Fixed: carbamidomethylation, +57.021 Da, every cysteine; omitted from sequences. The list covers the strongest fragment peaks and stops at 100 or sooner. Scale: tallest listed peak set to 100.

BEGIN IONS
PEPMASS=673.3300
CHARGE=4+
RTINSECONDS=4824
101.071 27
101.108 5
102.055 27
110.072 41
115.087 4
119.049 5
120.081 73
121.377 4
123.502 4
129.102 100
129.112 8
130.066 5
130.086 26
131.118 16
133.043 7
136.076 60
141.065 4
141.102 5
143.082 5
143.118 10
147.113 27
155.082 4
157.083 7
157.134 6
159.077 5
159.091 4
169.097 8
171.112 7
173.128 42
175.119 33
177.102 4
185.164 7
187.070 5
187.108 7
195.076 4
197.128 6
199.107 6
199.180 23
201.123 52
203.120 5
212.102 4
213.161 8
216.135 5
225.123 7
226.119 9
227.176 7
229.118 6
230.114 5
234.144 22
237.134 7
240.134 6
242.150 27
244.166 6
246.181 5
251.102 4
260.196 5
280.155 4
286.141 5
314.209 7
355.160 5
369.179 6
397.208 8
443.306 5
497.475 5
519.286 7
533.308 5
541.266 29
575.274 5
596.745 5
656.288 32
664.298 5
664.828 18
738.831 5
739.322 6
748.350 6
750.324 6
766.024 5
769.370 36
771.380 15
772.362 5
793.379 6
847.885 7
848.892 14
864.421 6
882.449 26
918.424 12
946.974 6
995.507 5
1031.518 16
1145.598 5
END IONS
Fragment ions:
147.11  y1 +K
234.14  y2 +S
397.21  y3 +Y
199.11  y3^2
541.27  y5 +GS
656.29  y6 +D
769.37  y7 +L
882.45  y8 +L
242.15  b2 +IQ
533.31  b4 +KY
847.89  b14^2
129.10  y1-18
130.09  y1-17
216.14  y2-18
225.12  b2-17
286.14  int(LDG)
101.07  imm(Q)
101.11  imm(K)
102.06  imm(E)
133.04  imm(C(cam))
136.08  imm(Y)
Top candidate: IQKYEEAEKDCTQAILLDGSYSK selected as M+1
Reliability: 90%
Mods: only the fixed ones
Elemental formula: C116H185N29O42S
Protein: RNA polymerase II-associated protein 3 (RPAP3, Q9H6T3)
Observed mass: 2689.291 Da (M+1 peak)
Order not shown by the fragments: I1-Q2, K3-Y4, E5-A14, G19-S20

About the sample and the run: The sample is from Homo sapiens. Sample conditions: material: peripheral blood mononuclear cells; treatment: untreated control; extract: cytoplasmic proteins; method: LC-MS/MS, Q Exactive. Proteolytic enzyme: trypsin. Spectra were acquired by HCD fragmentation.